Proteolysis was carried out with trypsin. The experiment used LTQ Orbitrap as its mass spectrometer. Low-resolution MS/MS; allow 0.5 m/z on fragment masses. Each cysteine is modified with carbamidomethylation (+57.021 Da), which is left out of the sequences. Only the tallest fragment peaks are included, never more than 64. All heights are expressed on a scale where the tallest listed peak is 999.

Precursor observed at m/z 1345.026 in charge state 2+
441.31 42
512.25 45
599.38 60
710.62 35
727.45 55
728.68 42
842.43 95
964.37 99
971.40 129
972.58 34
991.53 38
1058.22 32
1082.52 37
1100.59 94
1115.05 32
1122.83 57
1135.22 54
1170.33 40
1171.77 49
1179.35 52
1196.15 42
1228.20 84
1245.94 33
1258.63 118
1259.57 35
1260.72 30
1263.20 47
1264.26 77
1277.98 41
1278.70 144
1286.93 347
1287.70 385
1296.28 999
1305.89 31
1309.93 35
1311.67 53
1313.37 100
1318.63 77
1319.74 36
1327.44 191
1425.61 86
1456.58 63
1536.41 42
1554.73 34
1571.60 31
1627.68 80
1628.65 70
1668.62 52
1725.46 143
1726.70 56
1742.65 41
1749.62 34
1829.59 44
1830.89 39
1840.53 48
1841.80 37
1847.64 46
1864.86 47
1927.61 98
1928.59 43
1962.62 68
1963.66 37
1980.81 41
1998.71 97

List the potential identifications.
- SFLLDDASDGNES[Phospho]GTEEDQSAFM[Oxidation]K - 0.95

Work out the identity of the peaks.
441.31 [y3] | 512.25 [y4] | 599.38 [y5] | 727.45 [y6] | 842.43 [y7] | 971.40 [y8] | 1100.59 [y9] | 1258.63 [y11] | 1425.61 [y12] | 1554.73 [y13] | 1668.62 [y14] | 1725.46 [y15] | 1840.53 [y16] | 1927.61 [y17] | 1998.71 [y18] | 1115.05 [y20 2+] | 1228.20 [y22 2+] | 964.37 [b9] | 1847.64 [b17] | 1962.62 [b18] | 1082.52 [y9-H2O] | 1327.44 [y12-H3PO4] | 1456.58 [y13-H3PO4] | 1536.41 [y13-H2O] | 1627.68 [y15-H3PO4] | 1742.65 [y16-H3PO4] | 1980.81 [y18-H2O] | 1571.60 [b15-H2O] | 1749.62 [b17-H3PO4] | 1864.86 [b18-H3PO4] | 1296.28 [precursor-H3PO4 2+] | 972.58 [y8 isotope] | 1259.57 [y11 isotope] | 1628.65 [y15-H3PO4 isotope] | 1928.59 [y17 isotope] | 1963.66 [b18 isotope]